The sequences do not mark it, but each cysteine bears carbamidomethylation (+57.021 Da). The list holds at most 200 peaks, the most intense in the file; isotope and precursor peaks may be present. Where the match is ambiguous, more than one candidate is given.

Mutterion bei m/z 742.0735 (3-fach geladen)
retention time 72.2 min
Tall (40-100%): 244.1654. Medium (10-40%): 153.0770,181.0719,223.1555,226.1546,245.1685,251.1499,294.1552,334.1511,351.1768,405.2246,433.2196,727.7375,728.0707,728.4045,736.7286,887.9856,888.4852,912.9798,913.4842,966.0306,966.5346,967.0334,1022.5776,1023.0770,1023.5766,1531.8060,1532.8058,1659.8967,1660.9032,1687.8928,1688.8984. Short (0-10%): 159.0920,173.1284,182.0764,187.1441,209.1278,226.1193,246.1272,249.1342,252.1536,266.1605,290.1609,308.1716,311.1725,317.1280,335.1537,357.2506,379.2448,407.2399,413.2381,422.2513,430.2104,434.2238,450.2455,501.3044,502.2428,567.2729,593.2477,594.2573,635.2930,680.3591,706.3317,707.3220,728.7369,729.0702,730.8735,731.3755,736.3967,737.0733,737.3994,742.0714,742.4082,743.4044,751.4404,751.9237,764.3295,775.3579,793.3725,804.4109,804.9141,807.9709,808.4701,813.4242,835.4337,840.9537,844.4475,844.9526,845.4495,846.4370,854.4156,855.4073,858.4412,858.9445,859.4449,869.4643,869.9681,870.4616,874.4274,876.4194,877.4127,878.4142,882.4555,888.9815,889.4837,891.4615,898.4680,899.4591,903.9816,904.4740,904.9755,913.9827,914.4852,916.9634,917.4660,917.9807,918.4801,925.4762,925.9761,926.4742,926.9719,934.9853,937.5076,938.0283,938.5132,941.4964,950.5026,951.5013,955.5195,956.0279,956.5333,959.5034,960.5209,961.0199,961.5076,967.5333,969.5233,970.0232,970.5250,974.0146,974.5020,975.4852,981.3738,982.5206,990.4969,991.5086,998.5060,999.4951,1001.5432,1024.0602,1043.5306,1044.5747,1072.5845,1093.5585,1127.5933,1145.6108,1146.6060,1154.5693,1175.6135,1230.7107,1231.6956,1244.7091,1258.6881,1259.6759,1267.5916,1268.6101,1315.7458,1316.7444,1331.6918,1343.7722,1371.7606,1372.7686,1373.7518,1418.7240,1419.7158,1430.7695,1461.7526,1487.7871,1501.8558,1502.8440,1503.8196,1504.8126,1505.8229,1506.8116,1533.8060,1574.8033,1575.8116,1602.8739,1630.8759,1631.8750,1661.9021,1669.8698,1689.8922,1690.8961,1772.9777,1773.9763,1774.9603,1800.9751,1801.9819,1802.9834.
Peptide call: [Carbamyl]-HIGVCISVANNRLFVGSIPK
Assignment confidence: 50%
Alternative assignments: [Carbamyl]-HLGVCISVANNRLFVGSIPK (50%)
Leucine and isoleucine cannot be told apart here.
Marked peaks, assuming the first:
244.1654: y2
181.0719: b1
966.5346: y18 2+ M+1
966.0306: y18 2+
967.0334: y18 2+ M+2
153.0770: a1
887.9856: y16 2+
888.4852: y16 2+ M+1
226.1546: y2-H2O
1022.5776: y19 2+
294.1552: b2
1023.0770: y19 2+ M+1
1023.5766: y19 2+ M+2
245.1685: y2 M+1
736.7286: precursor-NH3 3+ M+1
351.1768: b3
888.9815: y16 2+ M+2
736.3967: precursor-NH3 3+
967.5333: y18 2+ M+3
1501.8558: y14
926.4742: b17-NH3 2+ M+1
450.2455: b4
925.9761: b17-NH3 2+
807.9709: y15 2+
804.4109: b14-NH3 2+
937.5076: y17 2+
808.4701: y15 2+ M+1
742.4082: precursor 3+ M+1
1315.7458: y12
501.3044: y5
317.1280: internal GVC
1316.7444: y12 M+1
889.4837: y16 2+ M+3
925.4762: b17-H2O 2+
357.2506: y3
882.4555: b16-NH3 2+
891.4615: b8-H2O
742.0714: precursor 3+
430.2104: internal IGVC
804.9141: b14-NH3 2+ M+1
982.5206: b18-NH3 2+
926.9719: b17-NH3 2+ M+2
422.2513: y8-NH3 2+
1244.7091: y11
730.8735: b13-NH3 2+
266.1605: a2
182.0764: b1 M+1
731.3755: b13-NH3 2+ M+1

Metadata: The sample comes from Homo sapiens. The sample: strain: U2OS; treatment: hydroxyurea; time: 24 h; extract: His10-SUMO-2 conjugate purification (denaturing). The sample was digested using trypsin. Frag. method: HCD.